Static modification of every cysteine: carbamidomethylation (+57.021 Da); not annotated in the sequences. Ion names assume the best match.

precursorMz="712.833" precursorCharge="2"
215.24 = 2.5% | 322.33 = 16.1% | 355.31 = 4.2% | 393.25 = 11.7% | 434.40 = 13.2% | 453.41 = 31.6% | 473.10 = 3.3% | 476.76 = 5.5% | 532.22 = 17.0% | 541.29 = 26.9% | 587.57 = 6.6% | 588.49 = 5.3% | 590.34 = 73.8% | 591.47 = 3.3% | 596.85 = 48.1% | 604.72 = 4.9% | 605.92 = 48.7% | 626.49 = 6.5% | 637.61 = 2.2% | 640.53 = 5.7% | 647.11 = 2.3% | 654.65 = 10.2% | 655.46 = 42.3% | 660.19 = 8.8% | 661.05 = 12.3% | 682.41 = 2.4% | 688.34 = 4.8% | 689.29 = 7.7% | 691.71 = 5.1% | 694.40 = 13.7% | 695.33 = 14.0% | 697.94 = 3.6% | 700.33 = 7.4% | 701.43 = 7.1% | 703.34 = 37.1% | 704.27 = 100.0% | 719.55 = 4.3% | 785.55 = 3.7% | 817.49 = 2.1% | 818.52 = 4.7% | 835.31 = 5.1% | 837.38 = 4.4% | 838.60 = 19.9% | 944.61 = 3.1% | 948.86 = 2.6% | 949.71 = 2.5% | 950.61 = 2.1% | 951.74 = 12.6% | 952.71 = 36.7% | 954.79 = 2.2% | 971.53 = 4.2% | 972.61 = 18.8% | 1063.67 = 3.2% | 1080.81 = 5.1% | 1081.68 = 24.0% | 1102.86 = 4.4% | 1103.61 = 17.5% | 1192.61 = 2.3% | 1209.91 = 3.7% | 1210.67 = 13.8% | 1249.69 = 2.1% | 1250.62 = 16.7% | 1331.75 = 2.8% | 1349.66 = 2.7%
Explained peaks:
838.60 → y6
952.71 → y7
1081.68 → y8
541.29 → y8 2+
1210.67 → y9
605.92 → y9 2+
655.46 → y10 2+
215.24 → b2
700.33 → b6
1063.67 → y8-H2O
1192.61 → y9-H2O
682.41 → b6-H2O
704.27 → p-H2O 2+
Ranked matches:
1) DVEENLEHMFR[Label:13C(6)] (95%)
Modifications: a heavy SILAC label on R11; Theoretical neutral mass: 1423.6497 Da; Intensity explained: 39%; Bond coverage: 6 of 10; Protein match: Cytoplasmic 60S subunit biogenesis factor REI1 (REI1, P38344); Organism: Saccharomyces cerevisiae; Residues whose order the peaks leave open: E7-R11

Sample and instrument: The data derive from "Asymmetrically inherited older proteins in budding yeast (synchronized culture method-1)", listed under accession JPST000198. The sample under study is from Saccharomyces cerevisiae. Experimental condition: material: mother cells; treatment: alpha-factor synchronization; time: one cell cycle after G1 release; fraction: fraction 3. Enzyme used for proteolysis: trypsin. Instrument = LTQ Orbitrap. The fragment scans are low resolution (about ±0.5 m/z).